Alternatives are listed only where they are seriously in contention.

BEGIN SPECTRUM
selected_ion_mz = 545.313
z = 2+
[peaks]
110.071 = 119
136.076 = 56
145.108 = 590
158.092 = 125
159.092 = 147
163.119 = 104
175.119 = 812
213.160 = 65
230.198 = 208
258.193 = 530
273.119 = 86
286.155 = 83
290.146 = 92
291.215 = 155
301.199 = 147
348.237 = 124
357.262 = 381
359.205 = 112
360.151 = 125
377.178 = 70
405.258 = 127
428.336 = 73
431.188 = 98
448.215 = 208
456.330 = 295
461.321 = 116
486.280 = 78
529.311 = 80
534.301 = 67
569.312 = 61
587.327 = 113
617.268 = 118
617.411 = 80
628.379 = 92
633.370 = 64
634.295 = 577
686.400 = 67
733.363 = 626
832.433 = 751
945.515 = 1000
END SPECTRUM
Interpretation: (itraq4)-LVVWASDR (99%)
Chemical formula: C47[13C]3H80N13[15N]O13
Monoisotopic mass: 1088.6100 Da
Bond coverage: 7 of 7
Species: Mus musculus
Observed mass: 1088.611 Da
Labelled peaks: [(175.119, "y1+"), (290.146, "y2+"), (377.178, "y3+"), (448.215, "y4+"), (634.295, "y5+"), (733.363, "y6+"), (832.433, "y7+"), (258.193, "b1+"), (357.262, "b2+"), (456.330, "b3+"), (158.092, "y1-NH3+"), (273.119, "y2-NH3+"), (360.151, "y3-NH3+"), (431.188, "y4-NH3+"), (617.268, "y5-NH3+"), (230.198, "a1+"), (428.336, "a3+"), (286.155, "int. VW"), (159.092, "imm(W)"), (145.108, "intact tag")]

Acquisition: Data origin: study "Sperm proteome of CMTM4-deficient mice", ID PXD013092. Taxon: Mus musculus. Sample details: material: sperm; itraq mix: Cmtm4 knockout and wild type. Protease for the digest: trypsin. Instrument for these spectra: Q Exactive.